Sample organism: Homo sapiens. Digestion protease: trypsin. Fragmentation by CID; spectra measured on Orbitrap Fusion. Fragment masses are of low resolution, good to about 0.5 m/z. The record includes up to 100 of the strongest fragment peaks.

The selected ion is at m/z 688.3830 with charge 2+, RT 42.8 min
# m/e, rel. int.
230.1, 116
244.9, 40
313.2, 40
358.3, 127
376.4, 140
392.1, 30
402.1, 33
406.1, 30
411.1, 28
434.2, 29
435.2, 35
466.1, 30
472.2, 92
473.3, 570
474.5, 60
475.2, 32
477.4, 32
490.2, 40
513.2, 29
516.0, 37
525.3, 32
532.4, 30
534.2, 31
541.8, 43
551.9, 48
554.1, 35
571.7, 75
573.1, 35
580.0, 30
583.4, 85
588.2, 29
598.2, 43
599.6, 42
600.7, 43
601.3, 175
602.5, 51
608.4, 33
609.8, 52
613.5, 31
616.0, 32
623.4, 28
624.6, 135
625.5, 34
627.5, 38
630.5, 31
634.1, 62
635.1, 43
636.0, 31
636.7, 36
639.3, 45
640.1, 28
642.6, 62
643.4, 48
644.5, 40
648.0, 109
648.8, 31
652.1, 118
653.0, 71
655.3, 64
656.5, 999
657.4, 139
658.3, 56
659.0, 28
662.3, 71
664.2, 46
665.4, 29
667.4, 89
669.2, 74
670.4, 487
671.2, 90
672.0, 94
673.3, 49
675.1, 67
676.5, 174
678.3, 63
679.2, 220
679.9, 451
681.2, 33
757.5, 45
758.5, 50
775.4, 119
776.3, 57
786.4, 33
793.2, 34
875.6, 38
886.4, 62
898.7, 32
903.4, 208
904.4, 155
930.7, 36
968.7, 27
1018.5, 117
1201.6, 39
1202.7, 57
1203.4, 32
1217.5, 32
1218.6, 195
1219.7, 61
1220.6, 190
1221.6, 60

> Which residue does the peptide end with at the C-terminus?
Lysine, symbol K.

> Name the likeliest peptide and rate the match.
1. (tmt)-QNESSQPK(tmt), 0.98

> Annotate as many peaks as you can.
b1 at 358.3, y1 at 376.4, b2 at 472.2, y2 at 473.3, y2 isotope at 474.5, y3-H2O or b3-H2O at 583.4, y3 or b3 at 601.3, b4-H2O or y4-H2O at 670.4, prec-H2O++ at 679.2, b5 or y5 at 775.4, b6 at 903.4, y6 at 904.4, y7 at 1018.5

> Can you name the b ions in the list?
b1, b2 and b6.